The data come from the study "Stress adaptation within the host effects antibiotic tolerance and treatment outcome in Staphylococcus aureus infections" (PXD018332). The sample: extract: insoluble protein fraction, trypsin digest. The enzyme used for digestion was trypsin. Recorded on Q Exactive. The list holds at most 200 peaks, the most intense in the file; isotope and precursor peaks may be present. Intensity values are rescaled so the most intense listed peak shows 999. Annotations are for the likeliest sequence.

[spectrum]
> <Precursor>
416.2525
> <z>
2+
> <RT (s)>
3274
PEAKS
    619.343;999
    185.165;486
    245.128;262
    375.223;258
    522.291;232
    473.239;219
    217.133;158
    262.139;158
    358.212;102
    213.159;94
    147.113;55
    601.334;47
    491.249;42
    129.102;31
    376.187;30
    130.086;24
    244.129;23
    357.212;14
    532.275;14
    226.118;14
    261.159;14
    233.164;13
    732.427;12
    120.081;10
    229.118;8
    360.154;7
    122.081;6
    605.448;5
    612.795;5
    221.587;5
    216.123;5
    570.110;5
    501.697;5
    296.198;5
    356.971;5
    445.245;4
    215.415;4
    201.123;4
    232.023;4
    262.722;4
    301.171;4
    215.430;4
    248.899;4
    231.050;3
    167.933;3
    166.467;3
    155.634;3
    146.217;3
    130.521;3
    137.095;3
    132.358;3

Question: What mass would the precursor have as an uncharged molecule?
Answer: The expression (m/z − 1.00728) × 2 evaluates to 830.490 Da.

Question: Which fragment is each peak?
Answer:
  147.113 y1 +K
  262.139 y2 +D
  375.223 y3 +L
  522.291 y4 +F
  619.343 y5 +P
  732.427 y6 +I
  213.159 b2 +VI
  129.102 y1-H2O
  130.086 y1-NH3
  244.129 y2-H2O
  357.212 y3-H2O
  601.334 y5-H2O
  301.171 y5-H2O^2
  185.165 a2
  201.123 internal-LD-CO
  217.133 internal-PF-CO
  229.118 internal-LD
  233.164 internal-FL-CO
  245.128 internal-PF
  261.159 internal-FL
  358.212 internal-IPF
  376.187 internal-FLD
  473.239 internal-PFLD
  120.081 imm. F

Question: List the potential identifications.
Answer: VIPFLDK, probability 0.99

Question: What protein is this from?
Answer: CDP-glycerol glycerophosphotransferase family protein (G0X02_03340, A0A6G4IRQ8), residues 536 to 542 (other genes whose proteins hold it: 6).

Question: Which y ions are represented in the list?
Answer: y1, y2, y3, y4, y5 and y6.